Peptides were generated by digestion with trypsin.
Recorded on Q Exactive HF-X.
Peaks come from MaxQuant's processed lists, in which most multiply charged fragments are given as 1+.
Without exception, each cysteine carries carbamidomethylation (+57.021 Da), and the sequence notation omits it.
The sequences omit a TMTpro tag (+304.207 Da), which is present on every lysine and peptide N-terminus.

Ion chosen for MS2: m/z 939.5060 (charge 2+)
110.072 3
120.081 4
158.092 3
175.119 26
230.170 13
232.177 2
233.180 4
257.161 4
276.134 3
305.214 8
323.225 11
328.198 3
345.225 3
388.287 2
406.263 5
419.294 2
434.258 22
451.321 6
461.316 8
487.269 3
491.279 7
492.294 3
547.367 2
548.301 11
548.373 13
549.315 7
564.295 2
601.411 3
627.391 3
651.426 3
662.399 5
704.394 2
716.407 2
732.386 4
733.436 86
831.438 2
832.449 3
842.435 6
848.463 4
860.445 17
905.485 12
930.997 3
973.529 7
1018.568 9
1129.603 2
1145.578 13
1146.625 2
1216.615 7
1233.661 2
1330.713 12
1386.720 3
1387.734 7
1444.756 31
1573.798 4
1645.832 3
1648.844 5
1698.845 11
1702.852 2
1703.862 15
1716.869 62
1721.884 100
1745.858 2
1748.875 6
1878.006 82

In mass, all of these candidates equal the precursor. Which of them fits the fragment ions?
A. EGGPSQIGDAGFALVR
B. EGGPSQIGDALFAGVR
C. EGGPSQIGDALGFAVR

Select C (EGGPSQIGDALGFAVR). Totals of matched b and y ions: 20 for A, 21 for B and 23 for C.

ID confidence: near certain, 99%
Assigned peaks:
175.119 → y1
345.225 → y3
492.294 → y4
549.315 → y5
662.399 → y6
733.436 → y7
848.463 → y8
905.485 → y9
1018.568 → y10
1146.625 → y11
1233.661 → y12
1330.713 → y13
1387.734 → y14
1444.756 → y15
434.258 → b1
491.279 → b2
548.301 → b3
732.386 → b5
860.445 → b6
973.529 → b7
1145.578 → b9
1216.615 → b10
1386.720 → b12
158.092 → y1-NH3
257.161 → y2-NH3
328.198 → y3-NH3
716.407 → y7-NH3
831.438 → y8-NH3
1129.603 → y11-NH3
842.435 → b6-H2O
406.263 → a1
704.394 → a5
832.449 → a6
930.997 → parent-NH3++
1878.006 → parent
276.134 → int. GFA
120.081 → imm. F
305.214 → tag ion